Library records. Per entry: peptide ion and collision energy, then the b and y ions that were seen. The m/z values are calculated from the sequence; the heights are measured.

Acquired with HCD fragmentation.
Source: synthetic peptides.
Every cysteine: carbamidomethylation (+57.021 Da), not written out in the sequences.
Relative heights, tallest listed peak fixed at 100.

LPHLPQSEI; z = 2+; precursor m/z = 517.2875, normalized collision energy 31
m/z:132.1019 ab:95.0 annotation:y1
m/z:211.1441 ab:5.0 annotation:b2
m/z:261.1445 ab:8.0 annotation:y2
m/z:343.7029 ab:19.0 annotation:b6++
m/z:348.2030 ab:70.0 annotation:b3
m/z:387.2189 ab:11.0 annotation:b7++
m/z:451.7402 ab:6.0 annotation:b8++
m/z:461.2871 ab:100.0 annotation:b4
m/z:558.3398 ab:11.0 annotation:b5
m/z:686.3984 ab:41.0 annotation:b6
m/z:773.4304 ab:32.0 annotation:b7
m/z:823.4308 ab:5.0 annotation:y7
m/z:902.4730 ab:59.0 annotation:b8
m/z:920.4836 ab:8.0 annotation:y8

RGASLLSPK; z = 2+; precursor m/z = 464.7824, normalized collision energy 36
m/z:147.1128 ab:33.0 annotation:y1
m/z:244.1656 ab:100.0 annotation:y2
m/z:331.1976 ab:20.0 annotation:y3
m/z:343.2032 ab:2.0 annotation:b7++
m/z:372.1990 ab:10.0 annotation:b4
m/z:485.2831 ab:52.0 annotation:b5
m/z:598.3671 ab:43.0 annotation:b6
m/z:685.3992 ab:71.0 annotation:b7

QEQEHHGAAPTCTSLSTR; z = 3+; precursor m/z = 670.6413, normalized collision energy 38
m/z:175.1190 ab:22.0 annotation:y1
m/z:258.1085 ab:19.0 annotation:b2
m/z:276.1666 ab:4.0 annotation:y2
m/z:363.1987 ab:23.0 annotation:y3
m/z:386.1670 ab:22.0 annotation:b3
m/z:395.1674 ab:4.0 annotation:b6++
m/z:459.1967 ab:6.0 annotation:b8++
m/z:476.2827 ab:56.0 annotation:y4
m/z:511.7504 ab:19.0 annotation:y9++
m/z:563.3148 ab:67.0 annotation:y5
m/z:664.3624 ab:77.0 annotation:y6
m/z:679.8277 ab:12.0 annotation:y13++
m/z:824.3931 ab:97.0 annotation:y7
m/z:846.3489 ab:4.0 annotation:b7
m/z:917.3860 ab:12.0 annotation:b8
m/z:925.4407 ab:94.0 annotation:y8
m/z:988.4232 ab:12.0 annotation:b9
m/z:1022.4935 ab:100.0 annotation:y9
m/z:1093.5306 ab:24.0 annotation:y10
m/z:1164.5677 ab:6.0 annotation:y11
m/z:1221.5892 ab:24.0 annotation:y12